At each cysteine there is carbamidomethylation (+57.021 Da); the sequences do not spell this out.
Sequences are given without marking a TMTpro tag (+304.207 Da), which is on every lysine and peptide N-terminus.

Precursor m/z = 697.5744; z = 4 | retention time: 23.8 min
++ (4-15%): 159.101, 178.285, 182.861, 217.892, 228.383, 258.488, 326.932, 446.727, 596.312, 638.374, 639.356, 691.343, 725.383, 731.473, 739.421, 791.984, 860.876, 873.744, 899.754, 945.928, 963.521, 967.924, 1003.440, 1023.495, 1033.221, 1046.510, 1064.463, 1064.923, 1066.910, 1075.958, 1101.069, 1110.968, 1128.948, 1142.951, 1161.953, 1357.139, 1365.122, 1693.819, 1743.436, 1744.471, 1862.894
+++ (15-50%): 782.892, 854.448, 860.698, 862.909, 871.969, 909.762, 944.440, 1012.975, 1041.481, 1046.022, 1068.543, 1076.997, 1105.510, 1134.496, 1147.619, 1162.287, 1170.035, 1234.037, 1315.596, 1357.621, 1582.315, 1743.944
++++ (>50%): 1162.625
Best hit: RCTDDVRPQDCYHGAGEQYR (confidence 99%)
Molecular formula: C108[13C]7H176N36[15N]2O39S2
Precursor mass error: +4.0 ppm
Intensity explained: 30%
Stretches of unproven order: R1-C2, D5-V6, R7-Q9, Q18-Y19
Fragment matches:
  159.101 z1
  638.374 c2
  725.383 c9 2+
  739.421 c3
  782.892 c10 2+
  854.448 c4
  860.876 z14 2+
  862.909 c11 2+
  944.440 c12 2+
  967.924 z16 2+
  1012.975 c13 2+
  1041.481 c14 2+
  1064.463 z9
  1068.543 c6
  1075.958 z18 2+
  1076.997 c15 2+
  1105.510 c16 2+
  1170.035 c17 2+
  1315.596 c19 2+

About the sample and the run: The analysed material came from Homo sapiens. For digestion, trypsin was used. Instrument used: Orbitrap Ascend. Fragmentation used: EThcD.